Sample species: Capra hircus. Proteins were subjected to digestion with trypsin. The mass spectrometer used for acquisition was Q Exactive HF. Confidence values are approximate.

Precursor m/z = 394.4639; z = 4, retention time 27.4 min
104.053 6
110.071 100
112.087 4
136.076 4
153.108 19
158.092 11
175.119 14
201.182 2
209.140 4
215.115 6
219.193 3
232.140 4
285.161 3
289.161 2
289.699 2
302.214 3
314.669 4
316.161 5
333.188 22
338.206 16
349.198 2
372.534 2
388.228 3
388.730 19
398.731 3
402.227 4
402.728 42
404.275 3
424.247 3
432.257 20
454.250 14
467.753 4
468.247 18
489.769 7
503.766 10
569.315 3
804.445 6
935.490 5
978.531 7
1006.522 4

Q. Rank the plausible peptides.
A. (itraq8)-VRDEMAHVTGR - almost certain, 99%

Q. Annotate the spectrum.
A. y1 175.119, y2 232.140, y3 333.188, y4 432.257, y5 569.315, y5++ 285.161, b1 404.275, b3++ 338.206, b4 804.445, b4++ 402.728, b5 935.490, b5++ 468.247, b6 1006.522, b6++ 503.766, y1-NH3 158.092, y2-NH3 215.115, y3-NH3 316.161, a6 978.531, imm. M 104.053, imm. H 110.071, imm. R-NH3 112.087

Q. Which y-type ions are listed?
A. y1, y2, y3, y4 and y5.

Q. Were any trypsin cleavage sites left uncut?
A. missed=1; after R2.

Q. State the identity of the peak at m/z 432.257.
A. m/z 432.257 represents y4, namely the last 4 residues (VTGR), charge 1+.

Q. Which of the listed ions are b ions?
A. b1, b3, b4, b5 and b6.